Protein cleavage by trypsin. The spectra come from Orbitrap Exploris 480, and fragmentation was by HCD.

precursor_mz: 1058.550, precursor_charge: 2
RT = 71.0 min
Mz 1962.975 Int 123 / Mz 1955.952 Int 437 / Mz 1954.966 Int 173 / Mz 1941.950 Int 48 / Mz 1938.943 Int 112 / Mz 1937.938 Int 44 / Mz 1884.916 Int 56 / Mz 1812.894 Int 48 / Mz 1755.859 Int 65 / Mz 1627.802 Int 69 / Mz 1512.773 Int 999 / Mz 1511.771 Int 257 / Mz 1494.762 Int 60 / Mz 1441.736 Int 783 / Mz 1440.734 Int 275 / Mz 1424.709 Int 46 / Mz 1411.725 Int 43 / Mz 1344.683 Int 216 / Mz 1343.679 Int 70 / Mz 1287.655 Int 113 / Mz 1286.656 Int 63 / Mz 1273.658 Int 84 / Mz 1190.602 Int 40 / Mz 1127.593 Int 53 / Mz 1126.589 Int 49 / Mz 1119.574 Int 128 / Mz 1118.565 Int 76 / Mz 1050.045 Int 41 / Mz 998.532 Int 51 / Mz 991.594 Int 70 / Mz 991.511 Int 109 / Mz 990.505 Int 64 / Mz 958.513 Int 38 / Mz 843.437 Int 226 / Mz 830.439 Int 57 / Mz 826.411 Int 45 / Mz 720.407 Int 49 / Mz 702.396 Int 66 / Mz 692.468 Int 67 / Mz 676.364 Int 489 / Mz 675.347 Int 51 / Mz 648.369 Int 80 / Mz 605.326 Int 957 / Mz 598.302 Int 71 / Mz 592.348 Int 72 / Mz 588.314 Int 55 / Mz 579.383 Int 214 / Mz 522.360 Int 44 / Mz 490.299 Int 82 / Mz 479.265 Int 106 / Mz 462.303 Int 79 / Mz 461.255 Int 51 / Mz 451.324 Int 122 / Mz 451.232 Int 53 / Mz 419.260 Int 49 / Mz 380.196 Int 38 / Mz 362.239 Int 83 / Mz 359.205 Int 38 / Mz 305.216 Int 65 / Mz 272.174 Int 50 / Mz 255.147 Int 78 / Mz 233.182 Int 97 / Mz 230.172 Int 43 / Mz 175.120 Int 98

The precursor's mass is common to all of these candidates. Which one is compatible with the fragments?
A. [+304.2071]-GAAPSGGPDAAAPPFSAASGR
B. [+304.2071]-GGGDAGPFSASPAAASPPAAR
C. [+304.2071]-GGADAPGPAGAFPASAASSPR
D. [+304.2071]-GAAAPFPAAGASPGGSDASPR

Option C: [+304.2071]-GGADAPGPAGAFPASAASSPR.

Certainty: near certain
Assignments: 175.120 is y1 | 255.147 is y2-17 | 272.174 is y2 | 305.216 is cleaved tag | 359.205 is y3 | 362.239 is b1 | 380.196 is internal PGPAG | 419.260 is b2 | 451.232 is internal PGPAGA | 462.303 is a3 | 490.299 is b3 | 588.314 is y6 | 605.326 is b4 | 648.369 is a5 | 675.347 is y7 | 676.364 is b5 | 826.411 is y9-17 | 830.439 is b7 | 843.437 is y9 | 990.505 is y10 | 998.532 is b9 | 1118.565 is y12 | 1126.589 is b11 | 1127.593 is b11 M+1 | 1273.658 is b12 | 1286.656 is y14 | 1343.679 is y15 | 1440.734 is y16 | 1511.771 is y17